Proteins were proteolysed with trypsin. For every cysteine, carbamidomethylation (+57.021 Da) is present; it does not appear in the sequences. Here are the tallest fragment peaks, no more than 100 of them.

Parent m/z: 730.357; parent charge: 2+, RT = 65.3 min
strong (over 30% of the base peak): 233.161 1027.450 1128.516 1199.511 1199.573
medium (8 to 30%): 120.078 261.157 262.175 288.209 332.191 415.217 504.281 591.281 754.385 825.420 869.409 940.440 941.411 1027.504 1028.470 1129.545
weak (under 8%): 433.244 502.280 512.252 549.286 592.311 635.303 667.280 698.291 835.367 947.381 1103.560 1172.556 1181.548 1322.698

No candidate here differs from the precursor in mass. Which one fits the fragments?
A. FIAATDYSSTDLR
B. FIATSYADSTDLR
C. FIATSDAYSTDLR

The answer is C, FIATSDAYSTDLR. Count of matched b and y ions: 6 for A, 10 for B and 12 for C.

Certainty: very strong
Peak assignments: a2 233.161, b2 261.157, b3 332.191, b4 433.244, y4 504.281, y11-H2O++ 591.281, b6 635.303, y6 754.385, y7 825.420, b8 869.409, y8 940.440, y9 1027.450, y10 1128.516, y11-H2O 1181.548, y11 1199.573